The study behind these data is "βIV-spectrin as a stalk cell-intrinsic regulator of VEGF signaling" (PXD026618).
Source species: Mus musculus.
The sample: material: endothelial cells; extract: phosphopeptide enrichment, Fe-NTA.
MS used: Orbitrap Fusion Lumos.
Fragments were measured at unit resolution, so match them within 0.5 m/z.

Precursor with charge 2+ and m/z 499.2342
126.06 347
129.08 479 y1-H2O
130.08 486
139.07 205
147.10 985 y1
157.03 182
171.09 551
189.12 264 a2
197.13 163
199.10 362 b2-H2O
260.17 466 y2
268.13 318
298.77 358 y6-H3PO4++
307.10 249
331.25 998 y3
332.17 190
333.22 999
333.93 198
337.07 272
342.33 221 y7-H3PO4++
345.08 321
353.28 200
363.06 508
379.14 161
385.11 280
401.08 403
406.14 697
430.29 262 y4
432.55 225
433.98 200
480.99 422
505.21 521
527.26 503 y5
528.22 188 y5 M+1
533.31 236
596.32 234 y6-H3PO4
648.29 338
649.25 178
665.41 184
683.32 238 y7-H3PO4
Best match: ESSS[Phospho]PVALK [90%]; ESS[Phospho]SPVALK [5%]
Elemental formula: C39H69N10O18P; Mass error: +1.0 ppm; Bonds covered: 5 of 8; Protein's organism: Mus musculus; Observed mass: 996.454 Da; Stretches of unproven order: E1-S4